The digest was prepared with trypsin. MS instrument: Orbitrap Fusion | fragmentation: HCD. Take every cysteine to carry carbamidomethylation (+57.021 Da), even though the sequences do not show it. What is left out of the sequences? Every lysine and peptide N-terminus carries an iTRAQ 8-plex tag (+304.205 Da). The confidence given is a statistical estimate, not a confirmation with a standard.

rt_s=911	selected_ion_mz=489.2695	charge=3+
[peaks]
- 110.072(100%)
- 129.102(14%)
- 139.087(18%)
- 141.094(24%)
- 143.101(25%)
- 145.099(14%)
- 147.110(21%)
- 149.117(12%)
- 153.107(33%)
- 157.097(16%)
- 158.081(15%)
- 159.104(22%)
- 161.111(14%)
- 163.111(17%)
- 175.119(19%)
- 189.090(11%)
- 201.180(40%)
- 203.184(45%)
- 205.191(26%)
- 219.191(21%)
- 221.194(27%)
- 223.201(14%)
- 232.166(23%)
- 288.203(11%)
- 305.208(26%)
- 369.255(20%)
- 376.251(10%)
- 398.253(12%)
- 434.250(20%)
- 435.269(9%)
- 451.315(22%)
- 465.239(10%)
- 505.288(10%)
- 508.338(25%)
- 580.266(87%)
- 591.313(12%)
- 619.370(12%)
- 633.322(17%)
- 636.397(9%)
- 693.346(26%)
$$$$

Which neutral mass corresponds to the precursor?
1464.787 Da, found by subtracting 1.00728 from the m/z and multiplying the difference by 3.

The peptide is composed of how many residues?
Length: 7 residues.

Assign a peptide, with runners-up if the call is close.
CDLHQGK, secure

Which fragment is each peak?
* 451.315 = y_1+
* 508.338 = y_2+
* 636.397 = y_3+
* 465.239 = b_1+
* 580.266 = b_2+
* 693.346 = b_3+
* 619.370 = y_3-NH3+
* 110.072 = imm H
* 305.208 = tag ion

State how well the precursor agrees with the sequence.
The theoretical m/z is 489.2729, which gives an error of -6.9 ppm.